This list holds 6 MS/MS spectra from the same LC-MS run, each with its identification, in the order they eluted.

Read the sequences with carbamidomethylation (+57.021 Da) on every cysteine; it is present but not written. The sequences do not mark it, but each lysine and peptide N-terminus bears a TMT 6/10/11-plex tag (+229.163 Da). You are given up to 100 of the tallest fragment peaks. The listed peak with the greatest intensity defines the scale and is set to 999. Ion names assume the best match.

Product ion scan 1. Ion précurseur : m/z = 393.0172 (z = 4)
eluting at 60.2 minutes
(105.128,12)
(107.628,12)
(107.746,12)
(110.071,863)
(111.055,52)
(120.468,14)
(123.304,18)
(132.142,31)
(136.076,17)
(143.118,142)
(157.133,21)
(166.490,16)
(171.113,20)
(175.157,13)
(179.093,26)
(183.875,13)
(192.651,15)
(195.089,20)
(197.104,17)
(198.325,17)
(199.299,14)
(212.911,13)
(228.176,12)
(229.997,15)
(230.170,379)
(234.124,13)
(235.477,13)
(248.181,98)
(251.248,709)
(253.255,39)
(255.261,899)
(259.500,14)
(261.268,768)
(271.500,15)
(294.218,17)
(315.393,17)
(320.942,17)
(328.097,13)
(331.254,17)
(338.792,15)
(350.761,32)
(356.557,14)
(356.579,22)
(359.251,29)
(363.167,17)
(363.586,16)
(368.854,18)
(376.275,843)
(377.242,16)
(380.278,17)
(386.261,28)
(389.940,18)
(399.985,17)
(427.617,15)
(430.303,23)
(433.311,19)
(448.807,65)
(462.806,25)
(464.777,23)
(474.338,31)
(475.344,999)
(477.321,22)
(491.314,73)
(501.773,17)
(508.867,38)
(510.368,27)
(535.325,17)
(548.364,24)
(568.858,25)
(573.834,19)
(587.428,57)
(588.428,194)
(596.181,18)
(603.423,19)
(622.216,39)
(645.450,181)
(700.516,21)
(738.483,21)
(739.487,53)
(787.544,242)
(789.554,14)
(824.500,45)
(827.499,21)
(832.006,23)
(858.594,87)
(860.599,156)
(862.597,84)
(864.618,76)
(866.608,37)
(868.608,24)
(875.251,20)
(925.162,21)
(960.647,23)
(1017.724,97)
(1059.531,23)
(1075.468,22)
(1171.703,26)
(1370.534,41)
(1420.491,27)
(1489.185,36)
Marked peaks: y(1) +K (376.275), y(2) +V (475.344), y(3) +I (588.428), y(4) +G (645.450), b(1) +K (587.428), b(1)²⁺ (294.218), b(2) +L (700.516), b(2)²⁺ (350.761), b(3) +S (787.544), b(4)²⁺ +H (462.806), b(5)²⁺ +G (491.314), y(1)-NH3 (359.251), internal GI-CO (143.118), internal GI (171.113), internal HG (195.089), immonium H (110.071), cleaved tag (230.170)
Ranked matches:
1) KLSHGIVK, 0.99
Molecular formula: C64[13C]12H132N15[15N]3O16
Precursor mass error: +0.9 ppm
Intensity explained: 47%
Bonds covered: 7 of 7
Precursor neutral mass: 1568.040 Da

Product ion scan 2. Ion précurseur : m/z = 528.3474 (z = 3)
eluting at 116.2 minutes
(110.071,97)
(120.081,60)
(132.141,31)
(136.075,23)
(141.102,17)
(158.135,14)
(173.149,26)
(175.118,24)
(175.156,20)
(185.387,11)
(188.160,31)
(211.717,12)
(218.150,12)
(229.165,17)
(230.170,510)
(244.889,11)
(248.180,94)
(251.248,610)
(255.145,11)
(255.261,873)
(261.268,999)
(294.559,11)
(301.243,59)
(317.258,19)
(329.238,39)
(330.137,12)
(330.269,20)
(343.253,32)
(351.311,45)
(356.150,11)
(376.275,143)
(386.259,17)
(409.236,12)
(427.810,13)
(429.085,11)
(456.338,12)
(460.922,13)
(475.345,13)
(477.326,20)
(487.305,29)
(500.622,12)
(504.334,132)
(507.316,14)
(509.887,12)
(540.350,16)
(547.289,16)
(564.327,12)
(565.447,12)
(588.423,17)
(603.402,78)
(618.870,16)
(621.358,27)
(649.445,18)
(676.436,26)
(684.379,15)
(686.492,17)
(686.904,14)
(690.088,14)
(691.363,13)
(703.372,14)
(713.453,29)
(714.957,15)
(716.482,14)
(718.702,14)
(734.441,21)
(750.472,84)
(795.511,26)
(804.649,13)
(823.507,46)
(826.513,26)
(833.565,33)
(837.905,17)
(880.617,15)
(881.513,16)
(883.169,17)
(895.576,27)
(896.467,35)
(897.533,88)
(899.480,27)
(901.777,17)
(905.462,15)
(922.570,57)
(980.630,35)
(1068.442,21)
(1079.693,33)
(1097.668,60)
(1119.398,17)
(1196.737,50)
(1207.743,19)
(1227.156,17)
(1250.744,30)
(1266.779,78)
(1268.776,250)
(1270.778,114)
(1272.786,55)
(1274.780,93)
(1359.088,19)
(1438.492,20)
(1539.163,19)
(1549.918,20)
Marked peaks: y(1) +K (376.275), y(2) +Q (504.334), y(3) +V (603.402), y(4) +F (750.472), y(5) +F (897.533), b(1) +V (329.238), b(2) +K (686.492), b(3) +F (833.565), b(4) +F (980.630), b(5) +V (1079.693), b(5)²⁺ (540.350), b(6) +Q (1207.743), y(2)-NH3 (487.305), a(1) (301.243), immonium F (120.081), cleaved tag (230.170)
Ranked matches:
1) VKFFVQK, 0.90
Molecular formula: C69[13C]12H130N13[15N]3O15
Precursor mass error: -0.7 ppm
Intensity explained: 22%
Bonds covered: 6 of 6
Precursor neutral mass: 1582.020 Da

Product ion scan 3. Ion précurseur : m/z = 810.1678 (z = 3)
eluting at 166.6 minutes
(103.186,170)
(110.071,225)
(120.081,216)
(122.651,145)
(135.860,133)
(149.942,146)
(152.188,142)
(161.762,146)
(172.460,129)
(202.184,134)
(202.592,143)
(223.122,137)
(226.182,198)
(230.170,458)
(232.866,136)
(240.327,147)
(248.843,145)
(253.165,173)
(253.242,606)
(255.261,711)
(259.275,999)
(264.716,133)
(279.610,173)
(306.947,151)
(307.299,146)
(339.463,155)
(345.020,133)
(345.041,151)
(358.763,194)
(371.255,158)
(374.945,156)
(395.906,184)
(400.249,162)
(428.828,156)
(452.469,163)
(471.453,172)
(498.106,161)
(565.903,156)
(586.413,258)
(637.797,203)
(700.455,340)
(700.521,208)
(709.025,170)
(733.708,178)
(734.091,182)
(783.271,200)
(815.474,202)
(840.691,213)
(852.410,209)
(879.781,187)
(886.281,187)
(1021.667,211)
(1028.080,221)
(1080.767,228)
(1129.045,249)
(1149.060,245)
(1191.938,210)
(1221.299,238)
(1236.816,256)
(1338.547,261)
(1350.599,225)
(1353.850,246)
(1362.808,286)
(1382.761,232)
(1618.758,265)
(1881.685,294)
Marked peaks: y(3) +PIK (586.413), y(5) +GG (700.455), y(6) +D (815.474), b(2) +KI (700.521), b(10) (1353.850), immonium F (120.081), cleaved tag (230.170)
Ranked matches:
1) KIVGGVGLGNIFDGGPIK, 0.90
Molecular formula: C104[13C]12H193N24[15N]3O28
Precursor mass error: -0.3 ppm
Intensity explained: 13%
Bonds covered: 5 of 17
Protein match: Serine/threonine-protein kinase TTK/MPS1 (MGAL_10B038429, A0A8B6DTP6)
Precursor neutral mass: 2427.482 Da

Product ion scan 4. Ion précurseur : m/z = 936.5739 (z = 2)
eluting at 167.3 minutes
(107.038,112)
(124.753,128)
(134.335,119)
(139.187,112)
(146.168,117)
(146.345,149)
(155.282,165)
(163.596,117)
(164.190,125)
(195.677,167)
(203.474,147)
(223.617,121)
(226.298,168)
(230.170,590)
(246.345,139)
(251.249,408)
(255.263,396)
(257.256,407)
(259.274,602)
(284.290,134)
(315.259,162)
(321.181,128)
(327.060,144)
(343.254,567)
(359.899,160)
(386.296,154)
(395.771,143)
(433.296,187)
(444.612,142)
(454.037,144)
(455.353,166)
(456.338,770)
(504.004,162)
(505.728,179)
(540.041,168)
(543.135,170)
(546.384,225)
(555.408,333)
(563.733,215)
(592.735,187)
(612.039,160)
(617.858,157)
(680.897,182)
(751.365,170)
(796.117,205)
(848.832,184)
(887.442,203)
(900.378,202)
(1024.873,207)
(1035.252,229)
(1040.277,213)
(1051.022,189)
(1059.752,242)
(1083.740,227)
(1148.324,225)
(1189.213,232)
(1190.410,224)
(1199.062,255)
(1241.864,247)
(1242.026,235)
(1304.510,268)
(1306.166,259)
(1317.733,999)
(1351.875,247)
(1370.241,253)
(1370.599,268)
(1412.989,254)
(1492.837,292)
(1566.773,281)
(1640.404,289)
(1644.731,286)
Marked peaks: y(2) +GK (433.296), y(3) +I (546.384), y(11) (1317.733), b(1) +I (343.254), b(2) +L (456.338), b(3) +V (555.408), a(1) (315.259), cleaved tag (230.170)
Ranked matches:
1) ILVPNSTAGMIIGK, 0.90
Molecular formula: C79[13C]8H152N18[15N]2O22S
Precursor mass error: +0.7 ppm
Intensity explained: 23%
Bonds covered: 5 of 13
Protein match: RNA-binding protein Nova (MGAL_10B056144, A0A8B6DHI6)
Precursor neutral mass: 1871.133 Da

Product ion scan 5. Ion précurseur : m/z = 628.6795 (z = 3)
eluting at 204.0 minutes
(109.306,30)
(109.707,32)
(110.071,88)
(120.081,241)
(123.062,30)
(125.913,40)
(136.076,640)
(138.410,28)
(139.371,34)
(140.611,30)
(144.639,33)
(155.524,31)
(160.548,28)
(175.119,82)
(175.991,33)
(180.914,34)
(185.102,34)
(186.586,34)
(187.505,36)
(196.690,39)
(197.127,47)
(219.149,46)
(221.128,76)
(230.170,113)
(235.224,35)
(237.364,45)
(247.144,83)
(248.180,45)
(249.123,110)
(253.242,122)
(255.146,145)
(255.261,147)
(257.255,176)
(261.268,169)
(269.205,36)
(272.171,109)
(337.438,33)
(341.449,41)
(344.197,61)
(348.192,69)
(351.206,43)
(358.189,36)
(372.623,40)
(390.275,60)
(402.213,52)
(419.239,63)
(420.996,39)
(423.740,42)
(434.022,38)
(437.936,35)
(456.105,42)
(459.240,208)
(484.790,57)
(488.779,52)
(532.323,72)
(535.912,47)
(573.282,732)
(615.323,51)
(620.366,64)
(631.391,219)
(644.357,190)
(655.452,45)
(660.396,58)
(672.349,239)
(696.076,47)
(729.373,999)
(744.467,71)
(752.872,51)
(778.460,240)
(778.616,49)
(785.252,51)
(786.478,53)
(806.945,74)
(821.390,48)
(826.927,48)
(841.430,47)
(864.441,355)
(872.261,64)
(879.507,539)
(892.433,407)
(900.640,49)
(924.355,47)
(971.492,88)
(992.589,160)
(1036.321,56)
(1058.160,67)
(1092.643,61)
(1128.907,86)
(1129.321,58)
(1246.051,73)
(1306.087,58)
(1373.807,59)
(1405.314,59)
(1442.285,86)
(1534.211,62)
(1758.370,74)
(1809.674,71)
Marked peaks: y(1) +R (175.119), y(2) +P (272.171), y(3) +F (419.239), y(4) +L (532.323), y(5) +V (631.391), y(6) +F (778.460), y(7) +T (879.507), y(8) +I (992.589), b(3) +GGD (459.240), b(4) +N (573.282), b(5) +V (672.349), b(6) +G (729.373), b(7) +Y (892.433), y(2)-NH3 (255.146), y(3)-NH3 (402.213), a(5) (644.357), a(7) (864.441), internal FV-CO (219.149), internal TF-CO (221.128), internal FV (247.144), internal TF (249.123), internal TFV (348.192), immonium F (120.081), immonium Y (136.076), cleaved tag (230.170)
Ranked matches:
1) GGDNVGYITFVLFPR, 0.99
Molecular formula: C86[13C]4H135N20[15N]O23
Precursor mass error: +1.2 ppm
Intensity explained: 61%
Bonds covered: 12 of 14
Protein match: Arp2/3 complex 34 kDa subunit (MGAL_10B049048, A0A8B6CTE1)
Precursor neutral mass: 1883.017 Da

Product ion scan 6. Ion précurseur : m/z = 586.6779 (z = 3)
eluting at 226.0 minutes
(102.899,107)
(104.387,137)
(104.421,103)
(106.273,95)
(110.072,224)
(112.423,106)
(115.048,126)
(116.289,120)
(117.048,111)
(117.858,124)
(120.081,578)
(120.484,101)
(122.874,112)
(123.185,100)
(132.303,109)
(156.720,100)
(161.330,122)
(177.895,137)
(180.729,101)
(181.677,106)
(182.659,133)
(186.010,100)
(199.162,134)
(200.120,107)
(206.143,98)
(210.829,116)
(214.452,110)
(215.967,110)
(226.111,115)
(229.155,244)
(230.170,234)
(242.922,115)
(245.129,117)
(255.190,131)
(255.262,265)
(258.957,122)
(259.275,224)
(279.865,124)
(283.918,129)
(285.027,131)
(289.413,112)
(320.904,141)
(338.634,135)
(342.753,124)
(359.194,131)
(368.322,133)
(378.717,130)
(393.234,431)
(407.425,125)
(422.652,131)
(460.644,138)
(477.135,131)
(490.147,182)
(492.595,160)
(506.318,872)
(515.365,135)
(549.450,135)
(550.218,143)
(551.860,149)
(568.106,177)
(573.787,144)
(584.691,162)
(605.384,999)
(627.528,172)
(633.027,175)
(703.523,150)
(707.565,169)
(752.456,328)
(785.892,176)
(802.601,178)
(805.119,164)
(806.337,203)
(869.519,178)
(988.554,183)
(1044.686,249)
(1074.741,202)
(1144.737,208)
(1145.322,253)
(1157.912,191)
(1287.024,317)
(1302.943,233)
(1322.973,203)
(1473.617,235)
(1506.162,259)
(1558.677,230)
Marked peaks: y(2) +PL (229.155), b(1) +Y (393.234), b(2) +I (506.318), b(3) +V (605.384), b(4) +F (752.456), y(9)-H2O (988.554), immonium H (110.072), immonium F (120.081), cleaved tag (230.170)
Ranked matches:
1) YIVFPPFVSIHPL, 0.90
Molecular formula: C87[13C]4H133N16[15N]O18
Precursor mass error: -0.0 ppm
Intensity explained: 26%
Bonds covered: 5 of 12
Protein match: Galectin (MGAL_10B009328, A0A8B6G7F6)
Precursor neutral mass: 1757.012 Da

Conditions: Origin (species): Mytilus galloprovincialis. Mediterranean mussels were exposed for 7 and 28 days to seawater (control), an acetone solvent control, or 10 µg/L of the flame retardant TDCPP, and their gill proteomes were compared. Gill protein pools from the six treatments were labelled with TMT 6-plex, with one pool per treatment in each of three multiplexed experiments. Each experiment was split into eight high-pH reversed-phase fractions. Sample conditions: run type: fraction series; material: gills; mixed conditions: control, solvent control (acetone) and TDCPP 10 µg/L at 7 and 28 days; extract: high pH reversed-phase peptide fraction; fraction: fraction 8. Digestion protease: trypsin. Data were collected on LTQ Orbitrap Elite.